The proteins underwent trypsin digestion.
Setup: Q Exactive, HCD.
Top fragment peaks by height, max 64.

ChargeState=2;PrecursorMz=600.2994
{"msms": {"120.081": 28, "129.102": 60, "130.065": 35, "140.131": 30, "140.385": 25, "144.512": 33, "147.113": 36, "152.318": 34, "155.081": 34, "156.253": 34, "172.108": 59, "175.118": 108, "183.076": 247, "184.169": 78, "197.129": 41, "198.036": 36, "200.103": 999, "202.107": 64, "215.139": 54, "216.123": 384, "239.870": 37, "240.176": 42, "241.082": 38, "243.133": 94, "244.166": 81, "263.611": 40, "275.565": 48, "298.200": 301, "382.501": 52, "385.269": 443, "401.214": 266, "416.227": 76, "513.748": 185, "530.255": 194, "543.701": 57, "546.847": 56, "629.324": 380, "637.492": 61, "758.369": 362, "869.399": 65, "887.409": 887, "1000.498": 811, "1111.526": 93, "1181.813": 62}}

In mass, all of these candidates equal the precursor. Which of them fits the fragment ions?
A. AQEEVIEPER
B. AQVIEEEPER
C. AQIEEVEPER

C, which is AQIEEVEPER.

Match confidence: high, 99%
Matched peaks: 172.108 [a2], 175.118 [y1], 183.076 [b2-NH3], 200.103 [b2], 215.139 [int IE-CO], 243.133 [int IE], 401.214 [y3], 530.255 [y4], 629.324 [y5], 758.369 [y6], 869.399 [y7-H2O], 887.409 [y7], 1000.498 [y8], 1111.526 [y9-NH3]